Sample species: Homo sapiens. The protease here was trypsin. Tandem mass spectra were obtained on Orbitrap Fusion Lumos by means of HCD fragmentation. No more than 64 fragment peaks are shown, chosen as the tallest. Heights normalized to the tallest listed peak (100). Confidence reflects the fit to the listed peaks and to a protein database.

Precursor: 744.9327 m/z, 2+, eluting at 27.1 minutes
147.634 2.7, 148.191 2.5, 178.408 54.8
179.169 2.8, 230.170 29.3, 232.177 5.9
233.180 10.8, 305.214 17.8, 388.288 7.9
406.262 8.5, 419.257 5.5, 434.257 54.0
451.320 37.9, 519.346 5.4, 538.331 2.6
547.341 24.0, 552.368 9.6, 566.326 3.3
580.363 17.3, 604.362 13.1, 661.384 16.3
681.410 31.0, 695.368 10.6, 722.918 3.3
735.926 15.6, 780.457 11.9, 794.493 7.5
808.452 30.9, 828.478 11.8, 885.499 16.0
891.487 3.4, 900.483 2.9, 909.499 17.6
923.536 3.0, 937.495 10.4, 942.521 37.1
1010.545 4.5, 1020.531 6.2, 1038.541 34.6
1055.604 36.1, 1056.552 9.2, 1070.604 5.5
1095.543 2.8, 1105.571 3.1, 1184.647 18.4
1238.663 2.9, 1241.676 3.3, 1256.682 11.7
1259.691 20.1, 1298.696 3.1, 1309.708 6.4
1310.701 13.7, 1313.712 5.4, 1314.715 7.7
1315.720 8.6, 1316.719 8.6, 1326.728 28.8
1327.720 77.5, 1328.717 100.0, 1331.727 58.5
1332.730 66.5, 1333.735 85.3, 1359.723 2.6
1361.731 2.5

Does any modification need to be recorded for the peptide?
Yes, list a TMTpro tag on the N-terminus and a TMTpro tag on K8.

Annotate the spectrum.
305.21 intact tag; 406.26 a1; 434.26 b1; 451.32 y1; 519.35 a2; 547.34 b2; 580.36 y2; 604.36 b3; 661.38 b4; 681.41 y3; 735.93 precursor-18^2; 780.46 a5; 808.45 b5; 828.48 y4; 885.50 y5; 891.49 b6-18; 909.50 b6; 942.52 y6; 1010.55 a7; 1020.53 b7-18; 1038.54 b7; 1055.60 y7

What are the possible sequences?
{"[TMTpro]-ELGGFTEK[TMTpro]": 0.99}

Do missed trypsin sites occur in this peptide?
No, none.

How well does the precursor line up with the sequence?
m/z calculated: 744.9313. Resulting error: +1.9 ppm.

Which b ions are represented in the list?
b1, b2, b3, b4, b5, b6 and b7.

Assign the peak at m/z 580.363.
mz=580.363; ion=y2; description=the last 2 residues (EK), charge 1+